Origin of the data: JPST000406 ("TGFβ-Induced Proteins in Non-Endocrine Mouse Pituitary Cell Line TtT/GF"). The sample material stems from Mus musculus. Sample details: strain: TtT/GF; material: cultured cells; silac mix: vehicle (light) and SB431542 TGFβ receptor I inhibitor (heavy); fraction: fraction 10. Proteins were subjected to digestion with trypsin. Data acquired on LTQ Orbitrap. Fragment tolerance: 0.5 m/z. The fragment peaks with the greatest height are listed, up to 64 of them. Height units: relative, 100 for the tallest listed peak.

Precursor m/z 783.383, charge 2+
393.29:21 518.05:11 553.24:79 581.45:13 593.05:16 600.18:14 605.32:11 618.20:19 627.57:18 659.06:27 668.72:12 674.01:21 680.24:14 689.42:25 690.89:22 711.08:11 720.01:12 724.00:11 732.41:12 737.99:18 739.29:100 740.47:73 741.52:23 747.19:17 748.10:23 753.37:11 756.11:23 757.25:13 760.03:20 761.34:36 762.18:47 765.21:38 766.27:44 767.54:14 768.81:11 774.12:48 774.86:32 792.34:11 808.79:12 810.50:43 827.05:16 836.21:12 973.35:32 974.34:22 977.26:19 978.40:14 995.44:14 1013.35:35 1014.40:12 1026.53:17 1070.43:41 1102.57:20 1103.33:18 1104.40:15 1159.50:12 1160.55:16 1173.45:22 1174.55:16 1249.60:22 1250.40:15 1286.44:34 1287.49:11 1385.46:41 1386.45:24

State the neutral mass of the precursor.
1564.751 Da, i.e. (m/z − 1.00728) × 2.

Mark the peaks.
393.29 (y3), 553.24 (y4), 739.29 (y5), 810.50 (y6), 973.35 (y7), 1102.57 (y8), 1249.60 (y9), 689.42 (y10^2+), 593.05 (b5), 756.11 (b6), 1013.35 (b8), 1173.45 (b9), 1286.44 (b10), 1385.46 (b11), 995.44 (b8-H2O), 774.12 (prec-H2O^2+), 757.25 (b6 13C), 974.34 (y7 13C), 1014.40 (b8 13C), 1174.55 (b9 13C), 1287.49 (b10 13C), 1386.45 (b11 13C)

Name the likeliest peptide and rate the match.
STQFEYAWC[Carbamidomethyl]LVR[Label:13C(6)]
Match probability: 0.99

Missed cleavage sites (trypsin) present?
No site was missed.

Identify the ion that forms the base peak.
m/z 739.29 is identified as y5, representing the last 5 residues (WCLVR), charge 1+.